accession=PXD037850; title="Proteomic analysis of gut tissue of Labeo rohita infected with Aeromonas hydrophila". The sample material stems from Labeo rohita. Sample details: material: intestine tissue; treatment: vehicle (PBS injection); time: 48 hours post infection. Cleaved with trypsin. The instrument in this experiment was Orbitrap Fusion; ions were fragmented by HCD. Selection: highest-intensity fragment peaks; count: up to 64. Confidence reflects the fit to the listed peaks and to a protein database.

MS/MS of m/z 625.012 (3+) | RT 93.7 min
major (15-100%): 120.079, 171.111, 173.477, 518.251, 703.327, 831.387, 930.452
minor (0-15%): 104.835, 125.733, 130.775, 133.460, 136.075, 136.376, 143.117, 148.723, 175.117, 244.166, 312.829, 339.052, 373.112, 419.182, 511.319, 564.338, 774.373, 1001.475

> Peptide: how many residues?
19 amino acid residues.

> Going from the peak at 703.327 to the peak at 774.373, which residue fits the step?
Peak-to-peak difference 71.046; matches alanine (A), residue mass 71.037.

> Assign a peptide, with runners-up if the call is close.
1) VALAGVLTFAVGAGQVEDR (confidence 99%)

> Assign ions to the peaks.
F immonium at 120.079, a2 at 143.117, b2 at 171.111, y1 at 175.117, y3 at 419.182, b6 at 511.319, y4 at 518.251, y6 at 703.327, y7 at 774.373, y8 at 831.387, y9 at 930.452, y10 at 1001.475